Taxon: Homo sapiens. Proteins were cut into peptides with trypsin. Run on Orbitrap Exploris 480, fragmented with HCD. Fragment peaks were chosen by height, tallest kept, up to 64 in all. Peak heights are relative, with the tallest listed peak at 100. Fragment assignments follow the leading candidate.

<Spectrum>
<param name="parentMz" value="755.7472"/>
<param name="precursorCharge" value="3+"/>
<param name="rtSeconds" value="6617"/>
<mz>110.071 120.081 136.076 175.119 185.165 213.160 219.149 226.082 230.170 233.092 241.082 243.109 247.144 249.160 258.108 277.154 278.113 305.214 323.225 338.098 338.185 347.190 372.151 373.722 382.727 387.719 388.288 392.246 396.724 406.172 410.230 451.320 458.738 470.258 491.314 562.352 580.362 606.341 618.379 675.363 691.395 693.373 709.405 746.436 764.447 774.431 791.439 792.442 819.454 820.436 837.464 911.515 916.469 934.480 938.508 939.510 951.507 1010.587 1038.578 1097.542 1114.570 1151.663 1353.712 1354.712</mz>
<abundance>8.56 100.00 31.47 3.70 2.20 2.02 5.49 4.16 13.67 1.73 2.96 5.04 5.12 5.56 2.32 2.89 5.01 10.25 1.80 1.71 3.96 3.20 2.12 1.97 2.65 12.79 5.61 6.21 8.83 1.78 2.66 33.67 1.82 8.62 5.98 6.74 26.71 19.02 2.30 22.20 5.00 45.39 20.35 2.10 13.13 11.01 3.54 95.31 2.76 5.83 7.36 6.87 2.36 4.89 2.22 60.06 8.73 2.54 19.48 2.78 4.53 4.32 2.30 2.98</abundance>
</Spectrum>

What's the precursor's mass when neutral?
2264.220 Da, found by subtracting 1.00728 from the m/z and multiplying the difference by 3.

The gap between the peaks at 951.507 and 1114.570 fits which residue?
The gap comes to 163.063. The residue that fits is tyrosine (Y), residue mass 163.063.

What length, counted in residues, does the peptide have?
Residues: 14.

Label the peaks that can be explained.
120.081 imm. F | 136.076 imm. Y | 185.165 int VL-28 | 213.160 int VL | 219.149 int VF-28 | 243.109 int NQ | 247.144 int VF | 249.160 int LY-28 | 258.108 int QE | 277.154 int LY | 278.113 int YN | 305.214 cleaved tag | 372.151 int NQE | 392.246 b1 | 406.172 int YNQ | 410.230 y4-18^2 | 451.320 y1 | 491.314 b2 | 562.352 y2-18 | 580.362 y2 | 606.341 b3 | 675.363 b4-18 | 691.395 y3-18 | 693.373 b4 | 709.405 y3 | 764.447 a5 | 774.431 b5-18 | 792.442 b5 | 819.454 y4-18 | 820.436 y4-17 | 837.464 y4 | 911.515 a6 | 934.480 y5-17 | 939.510 b6 | 951.507 y5 | 1010.587 a7 | 1038.578 b7 | 1097.542 y6-17 | 1114.570 y6 | 1151.663 b8

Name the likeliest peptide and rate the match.
[TMTpro]-SVDSVFVLYNQEEK[TMTpro]
How sure: confident